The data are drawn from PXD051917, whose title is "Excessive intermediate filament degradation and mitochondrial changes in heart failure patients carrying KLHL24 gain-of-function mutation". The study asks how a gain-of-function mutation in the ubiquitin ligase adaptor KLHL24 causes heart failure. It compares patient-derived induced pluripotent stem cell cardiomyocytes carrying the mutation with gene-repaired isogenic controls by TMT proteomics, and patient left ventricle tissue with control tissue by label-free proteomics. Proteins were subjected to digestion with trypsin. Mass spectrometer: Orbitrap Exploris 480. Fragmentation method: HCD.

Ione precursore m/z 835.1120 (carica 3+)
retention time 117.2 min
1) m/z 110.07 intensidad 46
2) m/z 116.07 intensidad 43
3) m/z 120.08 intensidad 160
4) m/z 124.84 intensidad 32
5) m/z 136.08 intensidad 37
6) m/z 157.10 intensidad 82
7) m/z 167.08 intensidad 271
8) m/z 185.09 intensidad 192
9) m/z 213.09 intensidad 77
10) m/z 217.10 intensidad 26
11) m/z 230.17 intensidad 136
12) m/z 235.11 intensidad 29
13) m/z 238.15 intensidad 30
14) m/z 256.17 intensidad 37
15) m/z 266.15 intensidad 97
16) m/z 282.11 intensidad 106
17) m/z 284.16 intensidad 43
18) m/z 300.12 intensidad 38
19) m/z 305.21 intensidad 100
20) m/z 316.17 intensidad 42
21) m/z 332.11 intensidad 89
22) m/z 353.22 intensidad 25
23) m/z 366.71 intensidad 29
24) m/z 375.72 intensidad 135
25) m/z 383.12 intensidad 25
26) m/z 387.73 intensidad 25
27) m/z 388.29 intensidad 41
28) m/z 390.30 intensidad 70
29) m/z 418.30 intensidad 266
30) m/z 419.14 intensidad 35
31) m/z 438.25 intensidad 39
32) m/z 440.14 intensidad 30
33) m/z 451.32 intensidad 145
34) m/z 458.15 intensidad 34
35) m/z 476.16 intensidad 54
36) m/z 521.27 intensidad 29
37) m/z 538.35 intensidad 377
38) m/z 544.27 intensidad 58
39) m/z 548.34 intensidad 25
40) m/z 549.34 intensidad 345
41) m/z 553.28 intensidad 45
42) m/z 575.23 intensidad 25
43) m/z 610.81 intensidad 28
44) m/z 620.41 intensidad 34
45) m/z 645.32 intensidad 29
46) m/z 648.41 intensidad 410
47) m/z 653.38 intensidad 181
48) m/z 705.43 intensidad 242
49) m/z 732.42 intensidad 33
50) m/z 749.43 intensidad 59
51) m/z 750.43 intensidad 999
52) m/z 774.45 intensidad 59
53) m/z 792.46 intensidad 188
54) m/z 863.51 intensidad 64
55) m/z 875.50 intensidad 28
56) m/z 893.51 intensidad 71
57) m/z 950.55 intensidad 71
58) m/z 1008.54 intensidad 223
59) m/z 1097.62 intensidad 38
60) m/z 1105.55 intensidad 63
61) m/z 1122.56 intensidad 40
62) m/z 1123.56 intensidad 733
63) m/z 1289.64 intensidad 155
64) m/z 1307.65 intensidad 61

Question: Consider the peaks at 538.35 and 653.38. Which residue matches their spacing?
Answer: A gap of 115.03 fits aspartate (D), residue mass 115.03.

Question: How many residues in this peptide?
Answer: Residue count: 18.

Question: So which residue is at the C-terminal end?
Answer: K, lysine.

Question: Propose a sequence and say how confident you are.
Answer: (tmtpro)-IMVGSTDDPSVFSLPDSK(tmtpro)
ID confidence: very strong

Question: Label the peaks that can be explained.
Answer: 750.43 [y4] | 1123.56 [b8] | 648.41 [b3] | 538.35 [y2] | 549.34 [b2] | 167.08 [PS-H2O internal] | 418.30 [b1] | 705.43 [b4] | 1008.54 [b7] | 185.09 [PS internal] | 792.46 [b5] | 653.38 [y3] | 120.08 [imm(F)] | 1289.64 [b10-H2O] | 451.32 [y1] | 375.72 [y4^2] | 282.11 [DPS-H2O internal] | 305.21 [intact tag] | 266.15 [PSV-H2O internal] | 332.11 [TDD internal] | 157.10 [VG internal] | 213.09 [DP internal] | 893.51 [b6] | 950.55 [y6] | 390.30 [a1] | 863.51 [y5] | 1105.55 [b8-H2O] | 1307.65 [b10] | 774.45 [b5-H2O] | 284.16 [PSV internal] | 1097.62 [y7] | 300.12 [DPS internal] | 419.14 [STDD internal] | 620.41 [a3] | 732.42 [y4-H2O] | 366.71 [y4-H2O^2] | 235.11 [FS internal] | 875.50 [b6-H2O] | 217.10 [FS-H2O internal]

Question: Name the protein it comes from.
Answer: 5'-AMP-activated protein kinase subunit beta-2 (PRKAB2, O43741), residues 35 to 52.

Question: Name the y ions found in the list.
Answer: y1, y2, y3, y4, y5, y6 and y7.

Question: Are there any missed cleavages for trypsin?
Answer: No, none.

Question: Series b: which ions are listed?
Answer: b1, b2, b3, b4, b5, b6, b7, b8 and b10.